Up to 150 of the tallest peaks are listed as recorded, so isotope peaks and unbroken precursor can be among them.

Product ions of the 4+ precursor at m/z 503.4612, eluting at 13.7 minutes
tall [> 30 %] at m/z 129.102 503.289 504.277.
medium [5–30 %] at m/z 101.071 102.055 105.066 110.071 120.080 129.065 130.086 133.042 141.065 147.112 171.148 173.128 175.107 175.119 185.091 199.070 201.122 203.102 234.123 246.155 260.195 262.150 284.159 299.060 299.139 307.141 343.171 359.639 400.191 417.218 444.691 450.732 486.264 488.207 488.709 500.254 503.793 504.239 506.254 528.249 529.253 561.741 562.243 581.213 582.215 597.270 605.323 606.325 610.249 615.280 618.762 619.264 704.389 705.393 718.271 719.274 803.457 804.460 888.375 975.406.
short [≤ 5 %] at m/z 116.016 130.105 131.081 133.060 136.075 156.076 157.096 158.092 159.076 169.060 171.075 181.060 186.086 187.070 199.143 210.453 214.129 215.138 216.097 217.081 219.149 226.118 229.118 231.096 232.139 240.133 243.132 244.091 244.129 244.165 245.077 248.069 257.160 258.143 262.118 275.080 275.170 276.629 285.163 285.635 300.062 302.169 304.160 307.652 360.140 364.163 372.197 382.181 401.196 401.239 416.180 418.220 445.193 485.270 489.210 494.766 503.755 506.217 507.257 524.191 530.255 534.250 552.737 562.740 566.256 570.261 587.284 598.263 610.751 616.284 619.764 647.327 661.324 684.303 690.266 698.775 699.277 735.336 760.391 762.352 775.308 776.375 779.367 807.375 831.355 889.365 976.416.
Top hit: RGEGQSC(+57.02)NFSGLHGC(+57.02)GC(+57.02)K (near certain)
Modified residues: carbamidomethylation on C7, carbamidomethylation on C15 and carbamidomethylation on C17
Molecular formula: C78H123N29O28S3
Matched intensity: 42%
Cleavages seen: 16 of 17
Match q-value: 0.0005
Protein match: Uncharacterized protein LOC116296194 (LOC116296194, A0A6P8HUF2)
Location: 55-72
Interpreted peaks:
* 101.071 = immonium Q
* 102.055 = immonium E
* 110.071 = immonium H
* 120.080 = immonium F
* 129.102 = y1-H2O
* 130.086 = y1-NH3
* 130.105 = y1-H2O isotope
* 133.042 = immonium C(cam)
* 147.112 = y1
* 214.129 = b2
* 240.133 = int(SGL-H2O)
* 244.091 = int(GEG)
* 258.143 = int(SGL)
* 275.080 = int(GC(+57.02)G)
* 299.139 = b6-H2O++
* 307.141 = y2
* 343.171 = b3
* 359.639 = y6++
* 360.140 = y6++ isotope
* 364.163 = y3
* 372.197 = a4
* 382.181 = b4-H2O
* 400.191 = b4
* 401.196 = b4 isotope
* 416.180 = y7++
* 444.691 = y8++
* 445.193 = y8++ isotope
* 488.207 = y9++
* 488.709 = y9++ isotope
* 489.210 = y9++ 2nd isotope
* 500.254 = a5
* 524.191 = y4
* 528.249 = b5
* 529.253 = b5 isotope
* 530.255 = b5 2nd isotope
* 552.737 = y10-H2O++
* 561.741 = y10++
* 562.243 = y10++ isotope
* 562.740 = y10++ 2nd isotope
* 581.213 = y5
* 582.215 = y5 isotope
* 587.284 = a6
* 597.270 = b6-H2O
* 610.249 = y11-NH3++
* 610.751 = y11-NH3++ isotope
* 615.280 = b6
* 616.284 = b6 isotope
* 618.762 = y11++
* 619.264 = y11++ isotope
* 619.764 = y11++ 2nd isotope
* 690.266 = y12-NH3++
* 698.775 = y12++
* 699.277 = y12++ isotope
* 718.271 = y6
* 719.274 = y6 isotope
* 775.308 = b7
* 831.355 = y7
* 888.375 = y8
* 975.406 = y9
* 976.416 = y9 isotope

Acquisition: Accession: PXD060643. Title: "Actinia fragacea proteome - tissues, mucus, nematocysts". Sample species: Actinia fragacea. Experimental condition: extract: SDT buffer protein extract, trypsin digest. The peptides come from proteins digested with trypsin. The measurements used Q Exactive HF as the mass spectrometer and HCD for fragmentation.